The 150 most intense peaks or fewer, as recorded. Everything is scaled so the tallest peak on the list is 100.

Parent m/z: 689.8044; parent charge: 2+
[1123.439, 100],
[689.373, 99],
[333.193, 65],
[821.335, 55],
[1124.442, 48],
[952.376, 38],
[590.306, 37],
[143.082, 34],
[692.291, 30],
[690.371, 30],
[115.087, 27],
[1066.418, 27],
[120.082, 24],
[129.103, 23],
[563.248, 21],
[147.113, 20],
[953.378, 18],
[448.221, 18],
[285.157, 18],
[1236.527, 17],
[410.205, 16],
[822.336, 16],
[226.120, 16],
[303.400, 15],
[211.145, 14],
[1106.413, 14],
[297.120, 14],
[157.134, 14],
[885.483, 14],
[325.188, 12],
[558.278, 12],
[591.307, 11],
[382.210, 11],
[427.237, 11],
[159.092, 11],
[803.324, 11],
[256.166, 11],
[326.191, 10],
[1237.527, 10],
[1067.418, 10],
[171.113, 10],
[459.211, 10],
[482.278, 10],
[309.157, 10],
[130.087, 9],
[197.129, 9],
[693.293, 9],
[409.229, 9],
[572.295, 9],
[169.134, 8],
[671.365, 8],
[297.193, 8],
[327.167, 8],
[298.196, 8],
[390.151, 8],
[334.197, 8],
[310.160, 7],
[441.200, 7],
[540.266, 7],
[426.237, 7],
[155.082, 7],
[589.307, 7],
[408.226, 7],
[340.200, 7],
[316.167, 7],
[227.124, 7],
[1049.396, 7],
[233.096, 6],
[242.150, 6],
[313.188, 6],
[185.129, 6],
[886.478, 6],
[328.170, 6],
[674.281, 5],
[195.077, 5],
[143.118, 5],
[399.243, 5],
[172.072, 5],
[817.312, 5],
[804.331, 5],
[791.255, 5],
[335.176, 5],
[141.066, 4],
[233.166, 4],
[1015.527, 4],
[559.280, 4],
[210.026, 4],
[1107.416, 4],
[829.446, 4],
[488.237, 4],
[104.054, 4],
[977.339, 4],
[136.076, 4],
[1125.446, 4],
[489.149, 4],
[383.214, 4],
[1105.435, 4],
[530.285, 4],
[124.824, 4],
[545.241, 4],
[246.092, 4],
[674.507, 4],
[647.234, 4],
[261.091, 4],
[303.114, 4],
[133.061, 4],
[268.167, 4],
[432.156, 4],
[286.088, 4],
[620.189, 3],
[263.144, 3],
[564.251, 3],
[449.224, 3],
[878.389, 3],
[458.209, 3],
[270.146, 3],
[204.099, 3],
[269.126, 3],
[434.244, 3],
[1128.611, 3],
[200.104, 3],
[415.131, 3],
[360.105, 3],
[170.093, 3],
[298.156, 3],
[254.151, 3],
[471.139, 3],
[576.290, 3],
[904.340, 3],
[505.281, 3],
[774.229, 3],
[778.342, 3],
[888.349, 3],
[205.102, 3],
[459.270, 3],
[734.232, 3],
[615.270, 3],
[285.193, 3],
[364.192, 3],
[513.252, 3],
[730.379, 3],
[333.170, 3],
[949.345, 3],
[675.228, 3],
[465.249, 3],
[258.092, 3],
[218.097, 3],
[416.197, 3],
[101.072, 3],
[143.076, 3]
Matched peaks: imm M 104.054, a2 115.087, y1-H2O 129.103, y1-NH3 130.087, b2 143.082, LG-CO internal 143.118, y1 147.113, AL-CO internal 157.134, imm W 159.092, LG internal 171.113, GN internal 172.072, AL internal 185.129, NM-CO internal 218.097, ME-CO internal 233.096, ALG internal 242.150, NM internal 246.092, b3 256.166, ME internal 261.091, LGN internal 285.157, a4 285.193, GNM internal 303.114, b4 313.188, y2-NH3 316.167, y2 333.193, y2 M+1 334.197, EDD internal 360.105, b5-NH3 410.205, LGNM internal 416.197, GNME internal 432.156, y3 448.221, y3 M+1 449.224, EEDD internal 489.149, b6-H2O 540.266, y4-H2O 545.241, b6 558.278, b6 M+1 559.280, y4 563.248, y4 M+1 564.251, y5-H2O 674.281, y5 692.291, y5 M+1 693.293, y6-H2O 803.324, y6-H2O M+1 804.331, y6 821.335, y6 M+1 822.336, y7 952.376, y7 M+1 953.378, y8-NH3 1049.396, y8 1066.418, y8 M+1 1067.418, y9-H2O 1105.435, y9-NH3 1106.413, y9-NH3 M+1 1107.416, y9 1123.439, y9 M+1 1124.442, y9 M+2 1125.446, y10 1236.527, y10 M+1 1237.527
Best candidate: AALGNMEEDDWK 0.99
Modifications: none | Chemical formula: C58H87N15O22S | Calculated mass: 1377.5871 Da | Error: +5.2 ppm | Share of listed intensity explained: 55% | Bonds covered: 10 of 11 | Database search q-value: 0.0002 | From protein: Succinate dehydrogenase [ubiquinone] flavoprotein subunit, mitochondrial (SdhA, Q94523) | Taxon: Drosophila melanogaster | Observed mass: 1377.594 Da | Termini: one end was not made by the enzyme

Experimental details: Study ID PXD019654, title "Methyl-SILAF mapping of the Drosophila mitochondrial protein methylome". Organism: Drosophila melanogaster. Larvae grown on holidic food with light or isotope-labelled serine; total larval proteins reduced, alkylated, trypsin-digested, desalted on C18; LC-MS/MS on Q Exactive HF. Proteins were proteolysed with trypsin. Fragmentation was carried out by HCD.